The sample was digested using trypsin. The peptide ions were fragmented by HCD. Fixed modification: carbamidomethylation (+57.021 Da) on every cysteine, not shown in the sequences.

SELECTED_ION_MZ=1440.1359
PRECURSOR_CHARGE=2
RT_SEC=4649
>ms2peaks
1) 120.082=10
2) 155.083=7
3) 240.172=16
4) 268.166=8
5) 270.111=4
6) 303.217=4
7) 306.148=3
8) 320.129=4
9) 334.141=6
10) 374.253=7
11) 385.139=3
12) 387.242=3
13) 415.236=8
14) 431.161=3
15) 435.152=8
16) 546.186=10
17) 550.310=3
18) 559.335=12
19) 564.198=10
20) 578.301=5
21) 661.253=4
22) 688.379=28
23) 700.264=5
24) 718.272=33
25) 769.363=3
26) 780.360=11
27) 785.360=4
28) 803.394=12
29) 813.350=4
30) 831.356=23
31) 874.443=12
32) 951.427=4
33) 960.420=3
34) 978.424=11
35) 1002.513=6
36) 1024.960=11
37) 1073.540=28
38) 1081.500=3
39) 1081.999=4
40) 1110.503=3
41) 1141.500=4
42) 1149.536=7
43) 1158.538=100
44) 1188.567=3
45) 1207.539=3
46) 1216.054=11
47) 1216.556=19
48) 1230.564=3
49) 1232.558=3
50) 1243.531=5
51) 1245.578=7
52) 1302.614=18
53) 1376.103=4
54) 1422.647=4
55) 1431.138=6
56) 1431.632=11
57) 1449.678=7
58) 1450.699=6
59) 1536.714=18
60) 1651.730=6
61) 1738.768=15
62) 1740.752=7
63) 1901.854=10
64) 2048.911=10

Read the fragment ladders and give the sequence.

For the precursor at m/z 1440.1359 in charge state 2+, the neutral mass is 2878.257 Da.

y-ion ladder, read starting at the C-terminus, from H2O plus a proton (19.018):
y2 303.217: +284.199 = possibly K + R
y3 374.253: +71.036 = A
y5 559.335: +185.082 = possibly A + N, or G + Q
y6 688.379: +129.044 = E
y ion 874.443: +186.064 = possibly W, or A + D, or E + G
y ion 1002.513: +128.070 = Q
y ion 1073.540: +71.027 = A
y ion 1188.567: +115.027 = D
y ion 1245.578: +57.011 = G
y ion 1302.614: +57.036 = G
y ion 1449.678: +147.064 = F
y ion 1536.714: +87.036 = S
y ion 1651.730: +115.016 = D
y ion 1738.768: +87.038 = S
y ion 2048.911: +310.143 = possibly F + Y
Last y ion to whole peptide (MH+): 830.35 = a gap, left open

b ions in order from the N-terminus, measured from a proton (1.007):
b ion 334.141: +333.134 = possibly F + W, or M(+15.99) + W
b ion 564.198: +230.057 = maybe D + D
b ion 661.253: +97.055 = P
b ion 718.272: +57.019 = G
b ion 831.356: +113.084 = L/I
b ion 978.424: +147.068 = F
b ion 1141.500: +163.076 = Y

What the steps support is [gap 333.134][gap 230.057]PGLFYSDSFGGDAQ[gap 186.064]E[gap 185.082]A[gap 284.199]; they leave the rest open. Mass does not tell L from I, so L stands for either.

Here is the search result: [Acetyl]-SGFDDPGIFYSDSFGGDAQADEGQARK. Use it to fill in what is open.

- [Acetyl]-SGF: calculated 333.132, observed 333.134
- DD: calculated 230.054, observed 230.057
- AD: calculated 186.064, observed 186.064
- GQ: calculated 185.080, observed 185.082
- RK: calculated 284.196, observed 284.199
Peptide mass: 2878.232 Da (calculated).

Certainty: very high
Fragment assignments:
mz,ion
120.08,imm F
155.08,internal-PG
268.17,internal-PGI
270.11,internal-DPG
303.22,y2
306.15,a3
320.13,internal-GFD
334.14,b3
374.25,y3
385.14,internal-DDPG
415.24,internal-PGIF
431.16,b4-H2O
435.15,internal-GFDD
546.19,b5-H2O
559.34,y5
564.20,b5
578.30,internal-PGIFY
661.25,b6
688.38,y6
700.26,b7-H2O
718.27,b7
813.35,b8-H2O
831.36,b8
874.44,y8
951.43,y18²⁺
960.42,b9-H2O
978.42,b9
1002.51,y9
1024.96,y19²⁺
1073.54,y10
1081.50,y20²⁺
1082.00,y20²⁺ M+1
1141.50,b10
1149.54,y22-H2O²⁺
1158.54,y22²⁺
1188.57,y11
1207.54,y23-NH3²⁺
1216.05,y23²⁺
1216.56,y23²⁺ M+1
1245.58,y12
1302.61,y13
1431.14,p-H2O²⁺
1431.63,p-NH3²⁺
1449.68,y14
1536.71,y15
1651.73,y16
1738.77,y17
1901.85,y18
2048.91,y19